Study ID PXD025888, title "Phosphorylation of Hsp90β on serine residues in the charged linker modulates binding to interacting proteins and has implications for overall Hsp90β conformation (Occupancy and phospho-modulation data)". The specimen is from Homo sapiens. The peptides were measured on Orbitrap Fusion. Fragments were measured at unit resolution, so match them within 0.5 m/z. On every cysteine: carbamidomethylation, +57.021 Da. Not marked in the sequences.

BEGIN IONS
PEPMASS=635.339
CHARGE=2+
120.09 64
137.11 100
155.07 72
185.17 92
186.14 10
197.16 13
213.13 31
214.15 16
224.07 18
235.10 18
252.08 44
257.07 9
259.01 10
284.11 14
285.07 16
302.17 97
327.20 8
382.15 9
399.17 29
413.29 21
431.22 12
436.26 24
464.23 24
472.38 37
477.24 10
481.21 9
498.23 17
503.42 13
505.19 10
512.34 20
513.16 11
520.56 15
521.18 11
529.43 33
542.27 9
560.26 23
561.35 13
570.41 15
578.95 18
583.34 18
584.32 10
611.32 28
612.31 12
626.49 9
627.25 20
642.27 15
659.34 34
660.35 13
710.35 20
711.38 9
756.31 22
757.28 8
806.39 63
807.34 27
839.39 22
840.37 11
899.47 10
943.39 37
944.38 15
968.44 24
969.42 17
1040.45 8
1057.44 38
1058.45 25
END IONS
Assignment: LVNHFVEEFK[+8.0142]
Chance of being right: 0.99
Modifications: a heavy SILAC label on K10
Intensity explained: 72%
Residues whose order the peaks leave open: none
Peak labels: 120.09 = immonium F, 137.11 = y1-18, 155.07 = y1, 185.17 = a2, 213.13 = b2, 284.11 = y2-18, 302.17 = y2, 327.20 = b3, 431.22 = y3, 436.26 = a4, 464.23 = b4, 472.38 = y7^2, 529.43 = y8^2, 542.27 = y4-18, 560.26 = y4, 578.95 = y9^2, 583.34 = a5, 611.32 = b5, 612.31 = b5 iso1, 626.49 = precursor-18^2, 642.27 = y5-17, 659.34 = y5, 660.35 = y5 iso1, 710.35 = b6, 711.38 = b6 iso1, 806.39 = y6, 807.34 = y6 iso1, 839.39 = b7, 840.37 = b7 iso1, 943.39 = y7, 944.38 = y7 iso1, 968.44 = b8, 969.42 = b8 iso1, 1040.45 = y8-17, 1057.44 = y8, 1058.45 = y8 iso1